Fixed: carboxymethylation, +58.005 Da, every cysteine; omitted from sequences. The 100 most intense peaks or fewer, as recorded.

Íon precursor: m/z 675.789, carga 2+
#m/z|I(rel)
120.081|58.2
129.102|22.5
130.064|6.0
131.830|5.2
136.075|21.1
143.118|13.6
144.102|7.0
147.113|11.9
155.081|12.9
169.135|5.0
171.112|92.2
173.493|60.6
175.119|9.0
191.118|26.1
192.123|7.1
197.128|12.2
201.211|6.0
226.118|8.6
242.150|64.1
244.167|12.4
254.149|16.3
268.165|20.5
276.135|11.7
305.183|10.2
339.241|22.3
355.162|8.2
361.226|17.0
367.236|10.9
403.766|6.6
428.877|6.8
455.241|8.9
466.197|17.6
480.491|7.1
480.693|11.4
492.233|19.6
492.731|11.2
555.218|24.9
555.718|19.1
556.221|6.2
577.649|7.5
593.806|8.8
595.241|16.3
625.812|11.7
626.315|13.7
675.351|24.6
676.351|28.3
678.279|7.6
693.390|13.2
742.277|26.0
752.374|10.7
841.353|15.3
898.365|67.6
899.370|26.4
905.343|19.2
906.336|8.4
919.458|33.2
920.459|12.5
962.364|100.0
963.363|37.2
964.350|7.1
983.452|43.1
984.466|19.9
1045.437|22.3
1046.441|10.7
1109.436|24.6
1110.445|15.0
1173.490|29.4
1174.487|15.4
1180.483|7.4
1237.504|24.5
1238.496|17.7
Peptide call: IGAFGYM(+15.99)ECSAK
Conf.: secure
Mods: oxidation on M7
Molecular formula: C58H87N13O20S2
Monoisotopic mass: 1349.5632 Da
Bonds covered: 10 of 11
Taxon: Homo sapiens
Order not shown by the fragments: S10-A11
Matched peaks: 962.364 = y8, 171.112 = b2, 898.365 = y8-CH4SO, 242.150 = b3, 120.081 = imm. F, 963.363 = y8 M+1, 1173.490 = y11-CH4SO, 899.370 = y8-CH4SO M+1, 742.277 = y6, 555.218 = y9^2, 1109.436 = y9, 1237.504 = y11, 129.102 = y1-H2O, 1045.437 = y9-CH4SO, 136.075 = imm. Y, 905.343 = y7, 555.718 = y9^2 M+1, 466.197 = y4, 595.241 = y5, 1174.487 = y11-CH4SO M+1, 1110.445 = y9 M+1, 143.118 = a2, 147.113 = y1, 276.135 = int GAF, 1046.441 = y9-CH4SO M+1, 305.183 = y3, 678.279 = y6-CH4SO, 1180.483 = y10, 556.221 = y9^2 M+2

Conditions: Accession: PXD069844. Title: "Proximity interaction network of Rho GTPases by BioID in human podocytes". The sample was sourced from Homo sapiens. Sample details: material: immortalized podocytes, streptavidin pulldown. Digestion: trypsin. The instrument used was Orbitrap Fusion.